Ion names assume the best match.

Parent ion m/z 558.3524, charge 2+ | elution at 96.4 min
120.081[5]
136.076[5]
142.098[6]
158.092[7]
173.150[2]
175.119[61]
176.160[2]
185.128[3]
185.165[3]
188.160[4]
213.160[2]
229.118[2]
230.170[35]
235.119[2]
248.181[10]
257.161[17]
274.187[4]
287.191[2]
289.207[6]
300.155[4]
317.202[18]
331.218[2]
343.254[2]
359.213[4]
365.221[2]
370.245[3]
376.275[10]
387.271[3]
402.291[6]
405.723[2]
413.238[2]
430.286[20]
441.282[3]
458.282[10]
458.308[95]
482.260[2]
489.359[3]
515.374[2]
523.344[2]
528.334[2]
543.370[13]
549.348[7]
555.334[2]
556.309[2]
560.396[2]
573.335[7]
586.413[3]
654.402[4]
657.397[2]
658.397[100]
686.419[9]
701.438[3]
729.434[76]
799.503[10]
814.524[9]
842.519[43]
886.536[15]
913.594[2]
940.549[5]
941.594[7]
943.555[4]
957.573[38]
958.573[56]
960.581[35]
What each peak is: 158.092 -> y1-NH3, 175.119 -> y1, 185.128 -> AL internal, 185.165 -> LV-CO internal, 213.160 -> LV internal, 229.118 -> LD internal, 230.170 -> intact tag, 257.161 -> y2-NH3, 274.187 -> y2, 289.207 -> a1, 300.155 -> LDA internal, 317.202 -> b1, 370.245 -> y3-NH3, 387.271 -> y3, 402.291 -> a2, 413.238 -> LLDA internal, 430.286 -> b2, 441.282 -> y4-NH3, 458.308 -> y4, 515.374 -> a3, 543.370 -> b3, 549.348 -> prec-H2O^2, 556.309 -> y5-NH3, 573.335 -> y5, 658.397 -> b4, 686.419 -> y6, 701.438 -> a5, 729.434 -> b5, 799.503 -> y7, 814.524 -> a6, 842.519 -> b6, 913.594 -> a7, 941.594 -> b7
Candidates:
- [TMT6plex]-SLLDALVR (99%)
Precursor mass error: -0.9 ppm | Residues whose order the peaks leave open: none

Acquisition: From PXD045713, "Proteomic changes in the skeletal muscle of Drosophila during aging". Sample from Drosophila melanogaster. The sample: run type: fraction series; strain: w1118; material: thorax (skeletal muscle), male; mixed conditions: age 1 week and 8 weeks; fraction: 12. Cleaved with trypsin. Fragment spectra were generated by HCD and measured on Orbitrap Fusion.